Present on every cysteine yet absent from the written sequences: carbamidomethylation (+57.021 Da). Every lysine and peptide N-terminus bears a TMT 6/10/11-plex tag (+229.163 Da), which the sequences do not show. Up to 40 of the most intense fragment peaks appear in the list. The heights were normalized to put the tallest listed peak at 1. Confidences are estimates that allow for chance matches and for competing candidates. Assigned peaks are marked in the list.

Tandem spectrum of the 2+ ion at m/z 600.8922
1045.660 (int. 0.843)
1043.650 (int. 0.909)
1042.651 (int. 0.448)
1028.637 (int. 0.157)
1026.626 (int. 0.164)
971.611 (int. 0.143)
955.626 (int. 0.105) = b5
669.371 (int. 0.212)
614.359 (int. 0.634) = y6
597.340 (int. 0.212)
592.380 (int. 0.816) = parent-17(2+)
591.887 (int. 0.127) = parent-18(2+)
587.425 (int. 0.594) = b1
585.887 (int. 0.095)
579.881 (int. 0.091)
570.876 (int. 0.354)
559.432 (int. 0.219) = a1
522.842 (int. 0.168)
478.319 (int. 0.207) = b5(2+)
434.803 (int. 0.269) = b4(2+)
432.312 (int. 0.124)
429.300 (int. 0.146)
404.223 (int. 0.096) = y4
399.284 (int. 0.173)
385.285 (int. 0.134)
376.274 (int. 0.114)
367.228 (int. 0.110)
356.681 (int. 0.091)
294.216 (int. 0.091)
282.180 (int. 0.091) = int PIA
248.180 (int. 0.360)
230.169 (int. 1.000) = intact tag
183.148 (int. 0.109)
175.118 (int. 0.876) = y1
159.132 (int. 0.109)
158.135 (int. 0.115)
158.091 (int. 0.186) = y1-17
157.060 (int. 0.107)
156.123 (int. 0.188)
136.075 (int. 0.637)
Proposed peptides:
- KPIASAR	high
Mods: only the fixed ones; Calculated monoisotopic mass: 1199.7756 Da; Mass error: -4.8 ppm; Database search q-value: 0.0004; Neutral mass: 1199.770 Da; Stretches of unproven order: P2-I3

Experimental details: Source species: Mus musculus. Sample conditions: material: CD4+ T cell blasts; extract: streptavidin affinity purification; mixed: p110δ-AviTag vs control pull-down, unstimulated vs TCR-stimulated. The peptides result from digestion with trypsin. Measured on Q Exactive Plus (HCD).